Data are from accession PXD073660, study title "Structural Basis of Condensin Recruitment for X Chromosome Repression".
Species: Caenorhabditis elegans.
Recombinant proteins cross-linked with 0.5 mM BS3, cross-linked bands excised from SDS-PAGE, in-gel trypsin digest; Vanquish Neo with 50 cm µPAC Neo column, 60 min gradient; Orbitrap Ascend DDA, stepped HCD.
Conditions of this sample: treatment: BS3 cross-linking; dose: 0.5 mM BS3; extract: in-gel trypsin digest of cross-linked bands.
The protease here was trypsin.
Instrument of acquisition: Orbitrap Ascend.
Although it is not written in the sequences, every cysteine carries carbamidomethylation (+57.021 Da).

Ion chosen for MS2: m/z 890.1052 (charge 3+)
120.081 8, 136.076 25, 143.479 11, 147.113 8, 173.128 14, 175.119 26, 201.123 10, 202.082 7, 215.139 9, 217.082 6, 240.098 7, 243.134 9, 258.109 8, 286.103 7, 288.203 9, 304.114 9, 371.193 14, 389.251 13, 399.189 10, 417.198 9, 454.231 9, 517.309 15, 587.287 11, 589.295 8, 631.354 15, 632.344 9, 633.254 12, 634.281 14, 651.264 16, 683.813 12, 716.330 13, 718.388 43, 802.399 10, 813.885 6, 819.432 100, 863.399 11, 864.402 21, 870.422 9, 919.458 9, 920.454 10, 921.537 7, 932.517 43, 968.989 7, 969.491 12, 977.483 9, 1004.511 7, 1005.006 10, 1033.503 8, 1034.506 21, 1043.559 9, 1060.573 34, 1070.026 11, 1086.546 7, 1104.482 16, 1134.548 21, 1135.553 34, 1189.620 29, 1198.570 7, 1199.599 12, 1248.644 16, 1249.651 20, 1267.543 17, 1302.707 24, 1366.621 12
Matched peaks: 175.119 y1 +R; 288.203 y2 +L; 389.251 y3 +T; 517.309 y4 +Q; 631.354 y5 +N; 718.388 y6 +S; 819.432 y7 +T; 932.517 y8 +L; 1060.573 y9 +Q; 1189.620 y10 +E; 1302.707 y11 +L; 217.082 b2 +TD; 304.114 b3 +S; 417.198 b4 +L; 651.264 b6 +SM[+15.9949]; 1104.482 b10; 1267.543 b11 +Y; 1366.621 b12 +V; 802.399 y7-NH3; 286.103 b3-H2O; 399.189 b4-H2O; 633.254 b6-H2O; 173.128 int. SL-CO; 201.123 int. SL; 202.082 int. SN; 215.139 int. LT; 240.098 int. EQ-H2O; 243.134 int. LE; 258.109 int. EQ; 371.193 int. LEQ; 454.231 int. PS[+27.9949]IQ; 136.076 imm(Y)
Peptide matches:
- TDSLSM[+15.9949]PS[+27.9949]IQYVLEQLTSNQTLR: fairly high
Chemical formula: C113H186N30O42S | Error: -4.6 ppm | Backbone bonds with an ion: 17 of 22 | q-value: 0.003 | Protein: Condensin complex subunit dpy-26 (dpy-26, G5EGE9) | Location: 1018-1040 | Protein's organism: Caenorhabditis elegans | Observed mass: 2667.294 Da